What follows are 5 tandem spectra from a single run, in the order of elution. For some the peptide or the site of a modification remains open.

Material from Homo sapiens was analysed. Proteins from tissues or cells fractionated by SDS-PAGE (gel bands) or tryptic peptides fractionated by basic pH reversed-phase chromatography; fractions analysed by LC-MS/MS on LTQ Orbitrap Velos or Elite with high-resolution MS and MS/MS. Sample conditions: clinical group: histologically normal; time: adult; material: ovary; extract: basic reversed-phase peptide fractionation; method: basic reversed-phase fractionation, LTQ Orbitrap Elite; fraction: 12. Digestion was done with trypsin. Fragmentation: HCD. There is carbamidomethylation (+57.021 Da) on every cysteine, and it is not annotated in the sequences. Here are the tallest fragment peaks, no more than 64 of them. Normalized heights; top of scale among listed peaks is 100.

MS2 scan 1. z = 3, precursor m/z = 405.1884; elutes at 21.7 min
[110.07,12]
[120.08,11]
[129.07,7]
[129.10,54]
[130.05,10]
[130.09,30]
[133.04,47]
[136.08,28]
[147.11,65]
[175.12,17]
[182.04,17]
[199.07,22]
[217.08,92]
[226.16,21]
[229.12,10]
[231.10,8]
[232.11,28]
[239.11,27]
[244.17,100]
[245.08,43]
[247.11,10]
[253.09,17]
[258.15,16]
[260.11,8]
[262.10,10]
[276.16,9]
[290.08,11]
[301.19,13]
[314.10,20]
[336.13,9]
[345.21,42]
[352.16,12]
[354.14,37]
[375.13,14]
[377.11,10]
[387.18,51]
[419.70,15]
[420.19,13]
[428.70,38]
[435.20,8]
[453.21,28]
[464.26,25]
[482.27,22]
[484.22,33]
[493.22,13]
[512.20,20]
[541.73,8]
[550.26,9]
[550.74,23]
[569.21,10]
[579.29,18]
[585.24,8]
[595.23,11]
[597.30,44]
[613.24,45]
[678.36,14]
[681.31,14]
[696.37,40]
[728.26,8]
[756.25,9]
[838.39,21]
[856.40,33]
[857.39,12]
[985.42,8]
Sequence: LN(+0.98)ECVDHTPK
Match probability: 99%
Alternatives: none in contention
Fragment assignments: 110.07 (imm. H); 129.10 (y1-H2O); 130.09 (y1-NH3); 133.04 (imm. C(cam)); 147.11 (y1); 217.08 (int. N(+0.98)E-CO); 226.16 (y2-H2O); 229.12 (b2); 232.11 (int. CV-CO); 239.11 (int. HT); 244.17 (y2); 245.08 (int. N(+0.98)E); 253.09 (int. DH); 260.11 (int. CV); 290.08 (int. EC); 336.13 (int. DHT-H2O); 345.21 (y3); 352.16 (int. VDH); 354.14 (int. DHT); 375.13 (int. CVD); 419.70 (y7-H2O²⁺); 420.19 (y7-NH3²⁺); 428.70 (y7²⁺); 453.21 (int. VDHT); 464.26 (y4-H2O); 482.27 (y4); 484.22 (y8-H2O²⁺); 493.22 (y8²⁺); 512.20 (int. CVDH); 541.73 (y9-H2O²⁺); 550.74 (y9²⁺); 579.29 (y5-H2O); 597.30 (y5); 678.36 (y6-H2O); 696.37 (y6); 838.39 (y7-H2O); 856.40 (y7)

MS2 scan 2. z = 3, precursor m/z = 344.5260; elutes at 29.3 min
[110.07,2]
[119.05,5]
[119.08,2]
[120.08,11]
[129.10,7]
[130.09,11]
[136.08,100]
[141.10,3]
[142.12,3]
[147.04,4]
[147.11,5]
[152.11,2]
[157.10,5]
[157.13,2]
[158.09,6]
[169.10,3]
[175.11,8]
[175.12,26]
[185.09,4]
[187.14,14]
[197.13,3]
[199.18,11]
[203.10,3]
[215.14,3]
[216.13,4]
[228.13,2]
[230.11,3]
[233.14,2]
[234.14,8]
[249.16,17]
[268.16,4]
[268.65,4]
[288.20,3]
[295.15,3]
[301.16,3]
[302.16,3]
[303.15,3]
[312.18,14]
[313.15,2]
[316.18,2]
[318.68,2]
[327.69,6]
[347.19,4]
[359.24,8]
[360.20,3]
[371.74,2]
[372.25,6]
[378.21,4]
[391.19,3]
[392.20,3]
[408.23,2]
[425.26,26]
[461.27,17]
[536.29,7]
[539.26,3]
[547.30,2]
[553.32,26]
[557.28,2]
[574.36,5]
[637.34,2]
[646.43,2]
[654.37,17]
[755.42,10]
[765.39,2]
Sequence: YLTTQLHR
Match probability: 99%
Alternatives: none in contention
Fragment assignments: 110.07 (imm. H); 136.08 (imm. Y); 158.09 (y1-NH3); 175.11 (int. TT-CO); 175.12 (y1); 185.09 (int. TT-H2O); 187.14 (int. LT-CO); 197.13 (int. LT-H2O); 203.10 (int. TT); 215.14 (int. LT); 230.11 (int. TQ); 249.16 (a2); 268.65 (y4-NH3²⁺); 295.15 (y2-NH3); 312.18 (y2); 318.68 (y5-H2O²⁺); 327.69 (y5²⁺); 378.21 (y6²⁺); 408.23 (y3-NH3); 425.26 (y3); 536.29 (y4-NH3); 553.32 (y4); 637.34 (y5-NH3); 654.37 (y5); 755.42 (y6)

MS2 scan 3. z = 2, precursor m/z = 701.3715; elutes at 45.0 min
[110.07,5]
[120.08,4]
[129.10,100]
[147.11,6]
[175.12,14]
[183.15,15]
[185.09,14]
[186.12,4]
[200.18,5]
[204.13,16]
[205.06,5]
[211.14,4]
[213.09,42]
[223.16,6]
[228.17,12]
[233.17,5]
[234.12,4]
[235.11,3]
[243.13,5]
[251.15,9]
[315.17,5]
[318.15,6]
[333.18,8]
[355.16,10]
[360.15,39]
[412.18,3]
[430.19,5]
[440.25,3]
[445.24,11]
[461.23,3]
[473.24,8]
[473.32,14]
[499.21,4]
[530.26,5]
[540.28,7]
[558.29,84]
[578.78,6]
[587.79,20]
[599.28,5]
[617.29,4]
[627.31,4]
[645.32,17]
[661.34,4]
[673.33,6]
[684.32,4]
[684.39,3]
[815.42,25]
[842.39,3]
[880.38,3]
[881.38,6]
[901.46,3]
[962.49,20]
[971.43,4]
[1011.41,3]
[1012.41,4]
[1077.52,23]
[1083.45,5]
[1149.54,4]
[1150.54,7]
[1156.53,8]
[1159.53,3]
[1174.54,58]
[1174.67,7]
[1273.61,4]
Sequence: KVPDFLGSPGAEGK
Match probability: 99%
Alternatives: none in contention
Fragment assignments: 120.08 (imm. F); 129.10 (y1-H2O); 147.11 (y1); 186.12 (y2-H2O); 200.18 (a2); 204.13 (y2); 211.14 (b2-NH3); 228.17 (b2); 315.17 (y3-H2O); 333.18 (y3); 355.16 (int. PGAE); 360.15 (int. PDF); 412.18 (int. PGAEG); 440.25 (b4); 461.23 (y5); 473.24 (y10-NH3²⁺); 530.26 (y11-H2O²⁺); 540.28 (y6-H2O); 558.29 (y6); 578.78 (y12-H2O²⁺); 587.79 (y12²⁺); 617.29 (int. PDFLGS); 627.31 (y7-H2O); 645.32 (y7); 684.32 (y8-H2O); 815.42 (y9); 962.49 (y10); 1077.52 (y11)

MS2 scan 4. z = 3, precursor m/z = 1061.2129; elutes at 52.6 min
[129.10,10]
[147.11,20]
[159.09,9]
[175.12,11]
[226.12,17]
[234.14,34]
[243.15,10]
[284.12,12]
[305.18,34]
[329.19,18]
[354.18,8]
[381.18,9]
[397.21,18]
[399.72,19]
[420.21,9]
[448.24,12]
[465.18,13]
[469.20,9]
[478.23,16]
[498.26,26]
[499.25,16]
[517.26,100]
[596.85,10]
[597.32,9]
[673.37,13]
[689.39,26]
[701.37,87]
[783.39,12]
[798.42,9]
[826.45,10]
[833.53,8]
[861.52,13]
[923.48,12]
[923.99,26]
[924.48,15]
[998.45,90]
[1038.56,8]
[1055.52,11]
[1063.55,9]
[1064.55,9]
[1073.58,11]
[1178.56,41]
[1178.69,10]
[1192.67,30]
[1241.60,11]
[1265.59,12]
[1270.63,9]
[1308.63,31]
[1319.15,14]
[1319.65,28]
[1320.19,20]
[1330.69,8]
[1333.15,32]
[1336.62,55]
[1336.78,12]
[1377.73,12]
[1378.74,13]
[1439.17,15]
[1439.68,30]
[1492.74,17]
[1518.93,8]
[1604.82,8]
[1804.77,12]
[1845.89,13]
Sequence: TARPFGAPPPADSAPQQN(+0.98)GQPLRPLVPDASK
Match probability: 75%
Alternatives: TARPFGAPPPADSAPQ(+0.98)QNGQPLRPLVPDASK (prob. 5%)
Fragment assignments under the best match: 129.10 (y1-H2O); 147.11 (y1); 226.12 (int. GAP); 234.14 (y2); 284.12 (int. PAD); 305.18 (y3); 329.19 (b3); 354.18 (int. PQQ); 381.18 (int. PPAD); 399.72 (b8²⁺); 420.21 (y4); 448.24 (b9²⁺); 469.20 (int. PQQN(+0.98)); 478.23 (int. PPPAD); 499.25 (y5-H2O); 517.26 (y5); 596.85 (y11²⁺); 689.39 (y13²⁺); 701.37 (b7); 798.42 (b8)

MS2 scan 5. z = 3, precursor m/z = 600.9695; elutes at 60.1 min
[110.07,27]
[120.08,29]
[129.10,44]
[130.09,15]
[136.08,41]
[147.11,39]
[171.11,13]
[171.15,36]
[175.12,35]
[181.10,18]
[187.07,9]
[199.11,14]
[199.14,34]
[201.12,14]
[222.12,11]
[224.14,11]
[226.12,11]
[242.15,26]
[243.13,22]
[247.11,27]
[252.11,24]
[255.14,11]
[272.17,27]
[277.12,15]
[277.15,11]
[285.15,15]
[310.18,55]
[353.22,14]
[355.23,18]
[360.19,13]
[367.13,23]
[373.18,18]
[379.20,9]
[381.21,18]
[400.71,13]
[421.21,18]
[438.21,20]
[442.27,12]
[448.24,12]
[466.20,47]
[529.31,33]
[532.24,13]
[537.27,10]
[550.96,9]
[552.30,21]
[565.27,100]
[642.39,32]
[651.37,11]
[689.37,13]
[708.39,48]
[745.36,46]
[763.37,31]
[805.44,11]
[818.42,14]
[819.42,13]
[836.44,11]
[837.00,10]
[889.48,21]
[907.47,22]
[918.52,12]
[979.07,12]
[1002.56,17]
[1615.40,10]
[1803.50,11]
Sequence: HNDVVPTMAQGVIEYK
Match probability: 50%
Alternatives: HNDVVPTMAQGVLEYK (prob. 50%)
Fragment assignments under the best match: 110.07 (imm. H); 129.10 (y1-H2O); 130.09 (y1-NH3); 136.08 (imm. Y); 147.11 (y1); 171.11 (int. PT-CO); 171.15 (int. VV-CO); 181.10 (int. PT-H2O); 199.11 (int. PT); 199.14 (int. VV); 243.13 (int. IE); 252.11 (b2); 285.15 (int. QGV); 310.18 (y2); 367.13 (b3); 373.18 (b7-H2O²⁺); 421.21 (y3-H2O); 438.21 (a4); 466.20 (b4); 537.27 (a5); 552.30 (y4); 565.27 (b5); 651.37 (y5); 708.39 (y6); 745.36 (b7-H2O); 763.37 (b7); 819.42 (y7-NH3); 836.44 (y7); 889.48 (y8-H2O)